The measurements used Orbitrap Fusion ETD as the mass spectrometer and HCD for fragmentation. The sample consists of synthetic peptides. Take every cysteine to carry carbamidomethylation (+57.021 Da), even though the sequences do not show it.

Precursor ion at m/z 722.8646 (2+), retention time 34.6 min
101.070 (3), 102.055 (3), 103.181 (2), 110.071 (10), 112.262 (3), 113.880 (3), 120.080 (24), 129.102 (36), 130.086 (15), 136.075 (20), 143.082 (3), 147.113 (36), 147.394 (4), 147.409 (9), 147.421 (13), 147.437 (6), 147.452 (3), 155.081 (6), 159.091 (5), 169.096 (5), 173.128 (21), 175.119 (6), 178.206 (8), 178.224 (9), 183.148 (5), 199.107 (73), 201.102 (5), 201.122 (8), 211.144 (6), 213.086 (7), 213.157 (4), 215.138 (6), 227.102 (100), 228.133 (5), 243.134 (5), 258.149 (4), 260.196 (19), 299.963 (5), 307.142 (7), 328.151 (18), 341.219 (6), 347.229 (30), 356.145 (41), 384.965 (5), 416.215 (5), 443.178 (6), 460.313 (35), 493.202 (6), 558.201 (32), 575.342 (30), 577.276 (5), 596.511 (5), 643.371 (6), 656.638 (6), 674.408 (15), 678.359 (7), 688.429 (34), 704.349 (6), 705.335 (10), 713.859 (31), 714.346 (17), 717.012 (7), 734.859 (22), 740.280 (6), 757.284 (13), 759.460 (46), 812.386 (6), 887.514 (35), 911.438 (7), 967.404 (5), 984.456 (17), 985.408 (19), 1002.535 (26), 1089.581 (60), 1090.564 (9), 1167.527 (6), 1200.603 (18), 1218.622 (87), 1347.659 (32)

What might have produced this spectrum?
PEESDQALDLSLK
How sure: very strong
Not ruled out: none found

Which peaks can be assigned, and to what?
227.102 is b2; 1218.622 is y11; 199.107 is a2; 1089.581 is y10; 759.460 is y7; 356.145 is b3; 147.113 is y1; 129.102 is y1-H2O; 460.313 is y4; 887.514 is y8; 688.429 is y6; 1347.659 is y12; 558.201 is b5; 713.859 is precursor-H2O^2; 575.342 is y5; 347.229 is y3; 1002.535 is y9; 173.128 is int. LS-CO; 260.196 is y2; 985.408 is b9; 1200.603 is y11-H2O; 328.151 is a3; 714.346 is precursor-NH3^2; 130.086 is y1-NH3; 201.122 is int. LS; 1167.527 is b11-H2O; 443.178 is b4; 740.280 is b7-NH3; 967.404 is b9-H2O; 102.055 is imm(E); 101.070 is imm(Q)

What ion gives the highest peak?
You are looking at b2 at m/z 227.102, which corresponds to the first 2 residues (PE), charge 1+.